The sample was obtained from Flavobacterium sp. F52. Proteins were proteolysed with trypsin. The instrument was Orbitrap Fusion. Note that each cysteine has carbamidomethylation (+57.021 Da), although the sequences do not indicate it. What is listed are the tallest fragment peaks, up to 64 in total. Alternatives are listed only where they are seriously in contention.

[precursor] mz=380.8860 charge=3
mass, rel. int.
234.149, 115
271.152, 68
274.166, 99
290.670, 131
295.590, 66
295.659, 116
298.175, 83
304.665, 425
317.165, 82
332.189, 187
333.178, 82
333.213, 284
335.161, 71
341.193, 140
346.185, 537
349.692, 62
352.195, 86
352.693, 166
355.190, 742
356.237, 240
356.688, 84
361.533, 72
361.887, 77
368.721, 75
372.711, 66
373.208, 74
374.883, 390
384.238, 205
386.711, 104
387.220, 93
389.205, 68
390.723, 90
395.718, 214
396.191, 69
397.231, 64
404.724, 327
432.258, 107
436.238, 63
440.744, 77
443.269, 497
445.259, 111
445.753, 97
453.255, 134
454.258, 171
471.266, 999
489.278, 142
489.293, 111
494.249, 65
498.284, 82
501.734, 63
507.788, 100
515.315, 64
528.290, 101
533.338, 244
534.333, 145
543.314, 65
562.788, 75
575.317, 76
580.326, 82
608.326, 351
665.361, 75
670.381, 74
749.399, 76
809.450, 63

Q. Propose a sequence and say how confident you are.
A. RNLSHTVVSK
Estimated confidence: 99%
Other contenders: none

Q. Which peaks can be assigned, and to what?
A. b2 at 271.152, b5-H2O++ at 295.659, b5++ at 304.665, y3 at 333.213, b6-H2O++ at 346.185, b6++ at 355.190, a3 at 356.237, p-H2O+++ at 374.883, b3 at 384.238, internal TVVS at 387.220, b7-H2O++ at 395.718, b7++ at 404.724, a4 at 443.269, b8-H2O++ at 445.259, b8-NH3++ at 445.753, b4-H2O at 453.255, b8++ at 454.258, b4 at 471.266, y5-H2O at 515.315, b5 at 608.326, y6 at 670.381